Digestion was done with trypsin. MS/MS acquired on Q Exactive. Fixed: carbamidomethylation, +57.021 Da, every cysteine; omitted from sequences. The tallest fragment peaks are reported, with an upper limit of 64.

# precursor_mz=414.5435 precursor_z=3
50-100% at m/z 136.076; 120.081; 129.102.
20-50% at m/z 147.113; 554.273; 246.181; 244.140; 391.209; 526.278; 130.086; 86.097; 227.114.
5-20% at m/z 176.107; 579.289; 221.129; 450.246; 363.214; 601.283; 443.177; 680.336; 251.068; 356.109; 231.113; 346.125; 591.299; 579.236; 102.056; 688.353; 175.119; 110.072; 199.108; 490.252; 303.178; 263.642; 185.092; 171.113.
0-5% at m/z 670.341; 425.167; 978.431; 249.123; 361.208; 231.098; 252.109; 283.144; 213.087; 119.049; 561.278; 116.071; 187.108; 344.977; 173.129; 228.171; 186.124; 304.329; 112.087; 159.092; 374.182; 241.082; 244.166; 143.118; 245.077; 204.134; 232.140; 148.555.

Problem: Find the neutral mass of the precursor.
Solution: 1240.609 Da = 3 × (m/z − 1.00728).

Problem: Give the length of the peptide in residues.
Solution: Its length is 10 residues.

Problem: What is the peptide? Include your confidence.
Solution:
- SRFYPTEDVK (0.99)

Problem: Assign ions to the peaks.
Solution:
147.113 → y(1)
246.181 → y(2)
361.208 → y(3)
490.252 → y(4)
591.299 → y(5)
688.353 → y(6)
244.140 → b(2)
391.209 → b(3)
554.273 → b(4)
129.102 → y(1)-H2O
130.086 → y(1)-NH3
228.171 → y(2)-H2O
670.341 → y(6)-H2O
227.114 → b(2)-NH3
374.182 → b(3)-NH3
978.431 → b(8)-H2O
363.214 → a(3)
526.278 → a(4)
171.113 → int(PT-CO)
199.108 → int(PT)
213.087 → int(TE-H2O)
231.098 → int(TE)
245.077 → int(ED)
346.125 → int(TED)
443.177 → int(PTED)
102.056 → imm E
112.087 → imm R-NH3
120.081 → imm F
136.076 → imm Y

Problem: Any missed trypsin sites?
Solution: Missed cleavages: 1; C-terminal to R2.

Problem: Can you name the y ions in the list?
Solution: y1, y2, y3, y4, y5 and y6.

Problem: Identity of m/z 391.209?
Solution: The peak at m/z 391.209 belongs to b(3), i.e. the first 3 residues (SRF), charge 1+.

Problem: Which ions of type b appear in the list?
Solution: b2, b3 and b4.